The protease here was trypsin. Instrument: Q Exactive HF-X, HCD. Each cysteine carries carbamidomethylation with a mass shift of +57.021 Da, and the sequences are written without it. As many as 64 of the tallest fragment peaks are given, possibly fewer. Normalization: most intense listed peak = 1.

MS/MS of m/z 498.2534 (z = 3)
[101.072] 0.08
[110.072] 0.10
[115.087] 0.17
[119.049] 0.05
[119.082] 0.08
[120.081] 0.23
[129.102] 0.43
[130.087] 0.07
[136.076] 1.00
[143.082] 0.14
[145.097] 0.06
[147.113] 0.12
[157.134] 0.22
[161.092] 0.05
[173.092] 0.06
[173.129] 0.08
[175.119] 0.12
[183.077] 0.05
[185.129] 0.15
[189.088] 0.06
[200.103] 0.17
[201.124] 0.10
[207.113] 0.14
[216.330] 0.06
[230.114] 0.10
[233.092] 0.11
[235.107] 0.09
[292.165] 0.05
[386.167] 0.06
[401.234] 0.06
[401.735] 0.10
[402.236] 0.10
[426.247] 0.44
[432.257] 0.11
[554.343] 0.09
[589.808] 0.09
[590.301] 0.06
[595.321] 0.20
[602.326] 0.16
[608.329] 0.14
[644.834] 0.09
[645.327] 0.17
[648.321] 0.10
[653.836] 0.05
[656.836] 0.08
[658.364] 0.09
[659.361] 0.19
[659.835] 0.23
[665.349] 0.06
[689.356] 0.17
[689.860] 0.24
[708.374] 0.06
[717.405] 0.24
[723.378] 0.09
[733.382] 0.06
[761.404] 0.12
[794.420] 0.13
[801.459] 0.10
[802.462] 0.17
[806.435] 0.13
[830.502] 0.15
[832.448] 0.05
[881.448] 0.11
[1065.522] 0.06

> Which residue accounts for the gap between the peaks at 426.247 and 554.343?
For a gap of 128.096, the match is lysine (K), with residue mass 128.095.

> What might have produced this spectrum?
YNGDNVIYKPPGR
Reliability: 0.90

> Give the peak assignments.
175.119: y1 | 426.247: y4 | 554.343: y5 | 717.405: y6 | 608.329: y11^2+ | 665.349: y12^2+ | 656.836: y12-NH3^2+ | 386.167: int GDNV | 136.076: immonium Y

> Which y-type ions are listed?
y1, y4, y5, y6, y11 and y12.